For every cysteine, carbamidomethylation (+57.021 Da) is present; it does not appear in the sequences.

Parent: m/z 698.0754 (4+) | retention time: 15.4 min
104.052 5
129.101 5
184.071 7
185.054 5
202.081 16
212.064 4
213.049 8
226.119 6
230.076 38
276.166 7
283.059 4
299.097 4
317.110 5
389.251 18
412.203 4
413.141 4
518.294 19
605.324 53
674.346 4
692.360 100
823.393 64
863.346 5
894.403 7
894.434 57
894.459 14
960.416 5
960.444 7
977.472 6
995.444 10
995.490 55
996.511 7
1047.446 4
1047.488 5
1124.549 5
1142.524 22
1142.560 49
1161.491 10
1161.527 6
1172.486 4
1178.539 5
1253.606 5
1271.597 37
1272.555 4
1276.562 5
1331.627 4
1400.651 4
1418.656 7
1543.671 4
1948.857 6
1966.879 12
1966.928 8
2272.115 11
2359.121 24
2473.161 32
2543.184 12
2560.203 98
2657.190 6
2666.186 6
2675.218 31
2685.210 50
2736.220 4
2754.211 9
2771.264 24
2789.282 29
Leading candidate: NDSNSSTDRDALNKEFTAMSSELTR, 0.99
Modified residues: none
Theoretical neutral mass: 2788.2570 Da
Precursor error: +5.6 ppm
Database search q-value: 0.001
Neutral mass: 2788.272 Da
Explained peaks: 104.052 imm(M) | 202.081 a2 | 212.064 b2-H2O | 213.049 b2-NH3 | 230.076 b2 | 276.166 y2 | 299.097 b3-H2O | 317.110 b3 | 389.251 y3 | 412.203 y7++ | 413.141 b4-H2O | 518.294 y4 | 605.324 y5 | 674.346 y6-H2O | 692.360 y6 | 823.393 y7 | 894.434 y8 | 977.472 y9-H2O | 995.490 y9 | 1124.549 y10-H2O | 1142.560 y10 | 1271.597 y11 | 1948.857 b18-H2O | 1966.879 b18 | 2272.115 y20 | 2359.121 y21 | 2473.161 y22 | 2543.184 y23-NH3 | 2560.203 y23 | 2657.190 y24-H2O | 2675.218 y24 | 2789.282 prec

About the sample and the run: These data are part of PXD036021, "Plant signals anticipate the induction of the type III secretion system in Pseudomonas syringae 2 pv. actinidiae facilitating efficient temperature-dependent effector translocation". Derived from Pseudomonas syringae. The sample: material: culture supernatant (secretome); medium: hrp-inducing minimal medium (HIM). The enzyme used for digestion was trypsin. Data were collected on TripleTOF 5600.